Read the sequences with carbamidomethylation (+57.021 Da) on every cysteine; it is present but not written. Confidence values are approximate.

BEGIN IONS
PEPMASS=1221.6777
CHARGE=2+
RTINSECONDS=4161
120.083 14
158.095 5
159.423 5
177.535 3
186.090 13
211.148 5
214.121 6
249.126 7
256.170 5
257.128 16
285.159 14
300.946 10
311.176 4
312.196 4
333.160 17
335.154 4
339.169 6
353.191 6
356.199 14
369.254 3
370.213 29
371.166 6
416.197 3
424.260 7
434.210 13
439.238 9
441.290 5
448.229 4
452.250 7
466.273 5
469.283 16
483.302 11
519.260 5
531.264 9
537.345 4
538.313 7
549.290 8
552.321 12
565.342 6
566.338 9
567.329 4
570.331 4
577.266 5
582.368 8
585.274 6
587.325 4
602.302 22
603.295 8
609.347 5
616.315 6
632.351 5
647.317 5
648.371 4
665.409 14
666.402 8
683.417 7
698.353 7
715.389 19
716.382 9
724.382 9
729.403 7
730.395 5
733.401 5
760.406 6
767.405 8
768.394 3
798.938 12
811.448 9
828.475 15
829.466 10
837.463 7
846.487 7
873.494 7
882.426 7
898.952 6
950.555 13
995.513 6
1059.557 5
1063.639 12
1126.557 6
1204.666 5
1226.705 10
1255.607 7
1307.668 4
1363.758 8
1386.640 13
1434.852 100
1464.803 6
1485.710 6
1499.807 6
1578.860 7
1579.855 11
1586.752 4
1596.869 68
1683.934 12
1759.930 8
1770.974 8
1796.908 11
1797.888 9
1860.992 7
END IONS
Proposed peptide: VNAALLTYPPLMVADILLYHTN
Certainty: 0.98
Modifications: none
Monoisotopic mass: 2441.3029 Da
Mass error: +15.5 ppm
Cleavages seen: 12 of 21
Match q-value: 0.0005
Precursor neutral mass: 2441.341 Da
Explained peaks: 647.317: y5 | 760.406: y6 +L | 873.494: y7 +I | 1059.557: y9 +AD | 1499.807: y13 | 1596.869: y14 +P | 798.938: y14^2 | 1759.930: y15 +Y | 1860.992: y16 +T | 214.121: b2 +VN | 285.159: b3 +A | 356.199: b4 +A | 469.283: b5 +L | 582.368: b6 +L | 683.417: b7 +T | 846.487: b8 +Y | 1578.860: y14-H2O | 1579.855: y14-NH3 | 339.169: b4-NH3 | 452.250: b5-NH3 | 565.342: b6-NH3 | 665.409: b7-H2O | 828.475: b8-H2O | 829.466: b8-NH3 | 441.290: a5 | 256.170: int AAL | 257.128: int NAA | 369.254: int AALL | 370.213: int NAAL | 538.313: int PPLMV | 609.347: int PPLMVA

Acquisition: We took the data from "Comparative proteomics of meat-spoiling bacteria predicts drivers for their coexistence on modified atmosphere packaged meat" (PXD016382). enzyme=trypsin. Acquired on Q Exactive HF-X with HCD.